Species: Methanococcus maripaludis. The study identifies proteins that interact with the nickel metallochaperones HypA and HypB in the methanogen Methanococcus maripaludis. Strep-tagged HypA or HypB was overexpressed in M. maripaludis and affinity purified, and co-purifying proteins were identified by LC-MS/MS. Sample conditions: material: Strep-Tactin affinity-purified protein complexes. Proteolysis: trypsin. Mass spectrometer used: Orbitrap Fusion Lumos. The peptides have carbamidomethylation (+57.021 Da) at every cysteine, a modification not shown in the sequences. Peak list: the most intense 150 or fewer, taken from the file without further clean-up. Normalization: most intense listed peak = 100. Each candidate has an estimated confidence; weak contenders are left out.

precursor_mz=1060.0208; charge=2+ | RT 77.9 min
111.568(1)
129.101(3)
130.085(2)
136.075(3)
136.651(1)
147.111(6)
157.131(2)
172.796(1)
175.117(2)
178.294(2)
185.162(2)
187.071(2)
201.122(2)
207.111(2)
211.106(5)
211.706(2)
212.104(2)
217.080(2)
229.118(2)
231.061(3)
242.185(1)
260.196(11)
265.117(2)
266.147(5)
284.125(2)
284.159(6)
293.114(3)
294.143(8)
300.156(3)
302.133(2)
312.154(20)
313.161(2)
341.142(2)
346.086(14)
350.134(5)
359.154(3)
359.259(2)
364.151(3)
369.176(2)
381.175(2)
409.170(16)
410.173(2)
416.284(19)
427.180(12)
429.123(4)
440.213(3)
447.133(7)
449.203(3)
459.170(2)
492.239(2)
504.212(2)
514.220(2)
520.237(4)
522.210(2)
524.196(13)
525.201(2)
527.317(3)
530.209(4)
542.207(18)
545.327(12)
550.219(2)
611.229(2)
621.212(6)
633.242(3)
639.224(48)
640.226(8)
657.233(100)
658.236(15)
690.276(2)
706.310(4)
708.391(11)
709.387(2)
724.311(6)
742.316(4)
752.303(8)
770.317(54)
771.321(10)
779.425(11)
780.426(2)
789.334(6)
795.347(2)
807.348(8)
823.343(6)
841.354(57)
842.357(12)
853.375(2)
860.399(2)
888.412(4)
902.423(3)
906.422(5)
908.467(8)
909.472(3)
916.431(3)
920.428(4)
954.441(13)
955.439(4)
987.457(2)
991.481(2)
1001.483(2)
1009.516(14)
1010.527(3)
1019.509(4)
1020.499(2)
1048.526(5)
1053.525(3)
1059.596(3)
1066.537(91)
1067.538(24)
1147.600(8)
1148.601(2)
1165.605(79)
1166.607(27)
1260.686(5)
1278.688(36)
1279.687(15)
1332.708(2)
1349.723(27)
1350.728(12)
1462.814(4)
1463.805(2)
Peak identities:
147.111: y1
260.196: y2
359.259: y3
416.284: y4
545.327: y5
708.391: y6
779.425: y7
908.467: y8
1009.516: y9
1066.537: y10
1165.605: y11
1278.688: y12
1349.723: y13
1462.814: y14
211.106: b2
312.154: b3
427.180: b4
542.207: b5
657.233: b6
770.317: b7
841.354: b8
954.441: b9
129.101: y1-H2O
130.085: y1-NH3
242.185: y2-H2O
527.317: y5-H2O
1048.526: y10-H2O
1147.600: y11-H2O
1260.686: y12-H2O
1332.708: y13-NH3
294.143: b3-H2O
409.170: b4-H2O
524.196: b5-H2O
639.224: b6-H2O
752.303: b7-H2O
823.343: b8-H2O
284.159: a3
187.071: int. EG
201.122: int. DL-CO
217.080: int. TD
229.118: int. DL
231.061: int. DD
265.117: int. YE-CO
284.125: int. TEA-H2O
293.114: int. YE
300.156: int. DLA
302.133: int. TEA
346.086: int. DDD
350.134: int. YEG
359.154: int. GTEA
364.151: int. EAY
429.123: int. D(-18.01)TDD
447.133: int. TDDD
449.203: int. YEGV
459.170: int. DDDL
136.075: immonium Y
410.173: b4-H2O isotope
525.201: b5-H2O isotope
640.226: b6-H2O isotope
658.236: b6 isotope
771.321: b7 isotope
780.426: y7 isotope
842.357: b8 isotope
909.472: y8 isotope
955.439: b9 isotope
1010.527: y9 isotope
1067.538: y10 isotope
1148.601: y11-H2O isotope
1166.607: y11 isotope
1279.687: y12 isotope
1350.728: y13 isotope
1463.805: y14 isotope
Rank 1: LD(-18.01)TDDDLAIVGTEAYEGVIK - weak or LDT(-18.01)DDDLAIVGTEAYEGVIK - very weak
The site of the modification is ambiguous.
From protein: S-layer protein (slp, Q6M088)
Position in protein: 263-282
Organism: Methanococcus maripaludis
Neutral mass: 2118.027 Da